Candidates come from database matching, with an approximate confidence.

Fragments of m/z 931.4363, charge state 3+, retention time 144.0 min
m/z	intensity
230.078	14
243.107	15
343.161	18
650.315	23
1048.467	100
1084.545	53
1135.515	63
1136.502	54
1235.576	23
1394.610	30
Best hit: NDLIGHTGYLNTVC(cam)VSPDGSLC(cam)ASGGK, probability 0.90
Modified residues: carbamidomethylation on C14 and carbamidomethylation on C22; Calculated mass: 2791.2905 Da; Mass error: -1.2 ppm; Intensity explained: 76%; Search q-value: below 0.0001; Residues the ladder does not order: N1-D2, I4-H6, T7-L10, N11-V13, C14-V15, P17-K27
Marked peaks:
230.078	14	b2
243.107	15	unassigned
343.161	18	b3
650.315	23	b6
1048.467	100	y11
1084.545	53	b10
1135.515	63	y12
1136.502	54	unassigned
1235.576	23	unassigned
1394.610	30	y14

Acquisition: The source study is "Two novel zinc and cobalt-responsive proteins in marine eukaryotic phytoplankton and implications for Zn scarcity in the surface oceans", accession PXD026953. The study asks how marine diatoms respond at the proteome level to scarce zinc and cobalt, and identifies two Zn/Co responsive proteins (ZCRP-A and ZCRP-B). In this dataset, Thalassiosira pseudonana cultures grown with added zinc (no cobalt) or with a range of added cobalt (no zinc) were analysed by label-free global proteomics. Experimental condition: organism: Thalassiosira pseudonana; strain: CCMP1335; material: whole cells; treatment: zinc added (no cobalt); time: log phase; medium: EDTA-buffered trace metal seawater medium. Digestion protease: trypsin. Source instrument: Q Exactive.